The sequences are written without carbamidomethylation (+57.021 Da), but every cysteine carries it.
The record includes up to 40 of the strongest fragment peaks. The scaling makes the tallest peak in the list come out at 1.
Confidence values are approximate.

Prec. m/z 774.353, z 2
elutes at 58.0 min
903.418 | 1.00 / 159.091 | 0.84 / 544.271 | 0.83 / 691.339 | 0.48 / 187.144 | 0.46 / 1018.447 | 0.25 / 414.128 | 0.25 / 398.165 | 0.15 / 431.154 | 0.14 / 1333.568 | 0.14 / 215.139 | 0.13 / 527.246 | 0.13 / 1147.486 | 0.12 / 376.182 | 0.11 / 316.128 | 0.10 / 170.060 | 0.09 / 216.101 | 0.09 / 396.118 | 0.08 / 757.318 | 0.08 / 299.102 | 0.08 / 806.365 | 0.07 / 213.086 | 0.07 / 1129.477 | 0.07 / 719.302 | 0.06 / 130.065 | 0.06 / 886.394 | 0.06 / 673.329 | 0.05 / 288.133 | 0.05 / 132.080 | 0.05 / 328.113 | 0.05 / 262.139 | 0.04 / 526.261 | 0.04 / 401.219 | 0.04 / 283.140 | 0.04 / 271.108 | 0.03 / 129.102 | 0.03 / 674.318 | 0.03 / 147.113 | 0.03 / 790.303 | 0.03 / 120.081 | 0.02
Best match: TLWEDPDFPANDK
Confidence in the match: near certain
Modified residues: none; Monoisotopic mass: 1546.6940 Da; Bond coverage: 10 of 12; Stretches of unproven order: T1-L2, P9-A10
Fragment assignments:
120.081: immonium F
129.102: y1-H2O
147.113: y1
159.091: immonium W
187.144: a2
213.086: int(DP)
215.139: b2
262.139: y2
283.140: int(PAN)
288.133: int(WE-CO)
316.128: int(WE)
328.113: int(DPD)
376.182: y3
398.165: int(PAND)
401.219: b3
431.154: int(WED)
526.261: y5-H2O
527.246: y5-NH3
544.271: y5
673.329: y6-H2O
674.318: y6-NH3
691.339: y6
806.365: y7
886.394: y8-NH3
903.418: y8
1018.447: y9
1129.477: y10-H2O
1147.486: y10
1333.568: y11

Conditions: Taxonomy: Schistosoma mansoni. Experimental condition: material: esophageal fragment of adult worm; time: adult, 45 days after mouse infection. Proteins were cut into peptides with trypsin. Instrument | Q Exactive HF.